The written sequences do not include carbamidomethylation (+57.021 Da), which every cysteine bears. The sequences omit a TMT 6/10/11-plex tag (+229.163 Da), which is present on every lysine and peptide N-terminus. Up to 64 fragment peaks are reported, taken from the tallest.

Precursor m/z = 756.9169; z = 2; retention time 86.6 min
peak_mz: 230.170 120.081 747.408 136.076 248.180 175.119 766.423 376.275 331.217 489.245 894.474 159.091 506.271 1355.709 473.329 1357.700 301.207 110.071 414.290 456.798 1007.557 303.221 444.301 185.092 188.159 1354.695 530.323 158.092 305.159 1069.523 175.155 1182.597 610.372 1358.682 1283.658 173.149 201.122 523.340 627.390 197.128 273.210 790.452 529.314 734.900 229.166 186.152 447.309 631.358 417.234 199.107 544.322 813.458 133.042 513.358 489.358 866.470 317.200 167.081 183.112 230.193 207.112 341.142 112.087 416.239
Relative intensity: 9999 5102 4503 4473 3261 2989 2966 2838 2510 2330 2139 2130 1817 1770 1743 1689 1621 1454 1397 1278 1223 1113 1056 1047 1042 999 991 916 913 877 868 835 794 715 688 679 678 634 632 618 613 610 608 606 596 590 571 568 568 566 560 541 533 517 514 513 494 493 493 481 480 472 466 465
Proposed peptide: TITSDFIPSFR
Assignment confidence: very strong, 99%
Molecular formula: C67[13C]4H110N15[15N]O20
Cleavages seen: 6 of 10
Source protein: Complement C3 (C3, Q2UVX4)
Observed mass: 1511.819 Da
Order not shown by the fragments: T3-D5, P8-F10
Marked peaks: whole tag (230.170) | imm. F (120.081) | b5 (747.408) | y1 (175.119) | y6 (766.423) | b1 (331.217) | y4-NH3 (489.245) | b6 (894.474) | y4 (506.271) | b7 (1007.557) | a1 (303.221) | b2 (444.301) | y1-NH3 (158.092) | y2-NH3 (305.159) | y9 (1069.523) | imm. R-NH3 (112.087)

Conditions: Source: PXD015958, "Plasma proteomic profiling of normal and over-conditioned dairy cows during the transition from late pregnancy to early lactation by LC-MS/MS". Taxonomy: Bos taurus. Sample conditions: strain: Holstein; material: blood plasma. The digest was prepared with trypsin. MS used: Q Exactive Plus.